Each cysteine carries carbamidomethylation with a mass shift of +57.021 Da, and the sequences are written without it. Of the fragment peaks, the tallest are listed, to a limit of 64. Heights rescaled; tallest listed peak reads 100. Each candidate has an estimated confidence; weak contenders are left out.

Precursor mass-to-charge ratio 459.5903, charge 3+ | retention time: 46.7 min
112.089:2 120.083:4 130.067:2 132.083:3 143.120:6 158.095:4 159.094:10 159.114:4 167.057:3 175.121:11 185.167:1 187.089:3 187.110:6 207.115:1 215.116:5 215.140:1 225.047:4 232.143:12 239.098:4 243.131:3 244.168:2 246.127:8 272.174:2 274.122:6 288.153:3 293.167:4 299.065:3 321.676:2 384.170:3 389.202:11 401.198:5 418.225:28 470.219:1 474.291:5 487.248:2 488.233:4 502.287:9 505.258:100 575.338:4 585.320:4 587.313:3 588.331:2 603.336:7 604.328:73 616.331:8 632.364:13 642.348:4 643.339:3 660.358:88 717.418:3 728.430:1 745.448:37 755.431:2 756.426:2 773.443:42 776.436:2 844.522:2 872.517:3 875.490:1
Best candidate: RMTLTGIVSWGR [0.99]
Modifications: none; Formula: C60H101N19O16S; Monoisotopic mass: 1375.7394 Da; Precursor error: +7.0 ppm; Explained intensity: 90%; Bond coverage: 10 of 11; Taxon: Homo sapiens; Order not shown by the fragments: R1-M2
Peaks accounted for: 112.089: imm R-NH3 | 158.095: y(1)-NH3 | 159.094: imm W | 159.114: internal VS-CO | 175.121: y(1) | 187.110: internal VS | 215.116: y(2)-NH3 | 215.140: internal TL | 232.143: y(2) | 243.131: b(4)-NH3²⁺ | 246.127: internal SW-CO | 274.122: internal SW | 288.153: b(2) | 293.167: b(5)-H2O²⁺ | 321.676: b(6)-H2O²⁺ | 389.202: b(3) | 401.198: y(3)-NH3 | 418.225: y(3) | 474.291: a(4) | 487.248: y(4)-H2O | 488.233: y(4)-NH3 | 502.287: b(4) | 505.258: y(4) | 575.338: a(5) | 585.320: b(5)-H2O | 603.336: b(5) | 604.328: y(5) | 632.364: a(6) | 642.348: b(6)-H2O | 660.358: b(6) | 717.418: y(6) | 745.448: a(7) | 755.431: b(7)-H2O | 756.426: y(7)-H2O | 773.443: b(7) | 844.522: a(8) | 872.517: b(8) | 875.490: y(8)

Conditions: The sample originates from Homo sapiens. These are HCD spectra.